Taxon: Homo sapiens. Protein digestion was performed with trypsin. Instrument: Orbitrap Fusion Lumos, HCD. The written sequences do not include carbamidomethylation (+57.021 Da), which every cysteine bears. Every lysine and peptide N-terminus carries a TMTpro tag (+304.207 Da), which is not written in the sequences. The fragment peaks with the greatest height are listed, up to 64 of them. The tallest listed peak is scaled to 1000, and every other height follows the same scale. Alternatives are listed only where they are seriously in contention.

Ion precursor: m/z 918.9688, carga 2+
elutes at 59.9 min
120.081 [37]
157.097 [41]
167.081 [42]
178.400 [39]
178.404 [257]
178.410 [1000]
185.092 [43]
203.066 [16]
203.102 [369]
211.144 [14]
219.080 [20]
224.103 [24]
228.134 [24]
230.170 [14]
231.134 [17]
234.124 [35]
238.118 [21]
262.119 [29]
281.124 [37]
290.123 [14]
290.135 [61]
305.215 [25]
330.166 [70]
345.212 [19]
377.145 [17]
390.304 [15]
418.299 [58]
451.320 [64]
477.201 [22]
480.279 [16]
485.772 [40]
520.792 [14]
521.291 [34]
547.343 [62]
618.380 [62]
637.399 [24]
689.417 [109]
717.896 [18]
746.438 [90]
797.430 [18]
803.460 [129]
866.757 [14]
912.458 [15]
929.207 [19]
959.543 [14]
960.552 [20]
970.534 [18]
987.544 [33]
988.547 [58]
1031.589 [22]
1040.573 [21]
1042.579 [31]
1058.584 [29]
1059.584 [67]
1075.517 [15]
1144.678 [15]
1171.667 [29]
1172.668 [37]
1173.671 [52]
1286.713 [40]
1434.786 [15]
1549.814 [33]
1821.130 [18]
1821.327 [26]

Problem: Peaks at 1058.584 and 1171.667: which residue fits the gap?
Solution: Here the gap is 113.083, a match for leucine or isoleucine (L/I) with its residue mass of 113.084.

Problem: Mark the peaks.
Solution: y2 203.102; b6 803.460; b4 689.417; b5 746.438; b2 547.343; b3 618.380; y3 290.135; b1 418.299; b10 13C2 1173.671; y2-18 185.092; b10 13C 1172.668; F immonium 120.081; b8 987.544; b10 1171.667; b9 1058.584; whole tag 305.215; b9-18 1040.573; internal NFD 377.145; a1 390.304

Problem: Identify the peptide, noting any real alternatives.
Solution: LEAAGGPSALNFDSPS
Chance of being right: 0.99
Other contenders: none found

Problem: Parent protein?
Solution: Ribosomal oxygenase 2 (RIOX2, Q8IUF8), residues 24 to 39.